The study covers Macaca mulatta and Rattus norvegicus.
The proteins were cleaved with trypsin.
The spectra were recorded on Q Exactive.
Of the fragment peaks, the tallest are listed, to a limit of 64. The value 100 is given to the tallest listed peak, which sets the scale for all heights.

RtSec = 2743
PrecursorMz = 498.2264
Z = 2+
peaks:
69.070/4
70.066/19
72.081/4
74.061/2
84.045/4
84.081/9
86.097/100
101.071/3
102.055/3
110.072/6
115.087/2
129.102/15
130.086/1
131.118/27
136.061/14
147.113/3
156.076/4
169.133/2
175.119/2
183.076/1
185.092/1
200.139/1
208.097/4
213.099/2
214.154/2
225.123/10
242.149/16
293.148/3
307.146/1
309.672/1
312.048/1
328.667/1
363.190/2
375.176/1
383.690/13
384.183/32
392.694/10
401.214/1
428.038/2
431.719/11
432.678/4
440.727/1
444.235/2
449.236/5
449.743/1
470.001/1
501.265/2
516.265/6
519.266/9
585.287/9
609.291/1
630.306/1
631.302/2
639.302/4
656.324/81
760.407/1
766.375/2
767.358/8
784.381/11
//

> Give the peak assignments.
84.045: Imm-Q-17, 86.097: Imm-L/I, 101.071: Imm-Q, 110.072: Imm-H, 156.076: y1, 213.099: y2, 214.154: a2, 225.123: b2-17, 242.149: b2, 293.148: y5-98(2+), 328.667: y6-98(2+), 392.694: y7-98(2+), 432.678: y7-18(2+), 449.236: parent-98(2+), 516.265: y4, 585.287: y5-98, 656.324: y6-98, 784.381: y7-98

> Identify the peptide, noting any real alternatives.
IQAS[Phospho]FRGH
Match probability: 0.99
Other possibilities: none in contention

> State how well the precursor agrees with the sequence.
The theoretical m/z is 498.2266, which gives an error of -0.3 ppm.

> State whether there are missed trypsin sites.
Uncut after R6; total 1.

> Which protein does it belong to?
Neurogranin (Nrgn, Q04940, Rattus norvegicus), residues 33 to 40 (other genes whose proteins hold it: 5).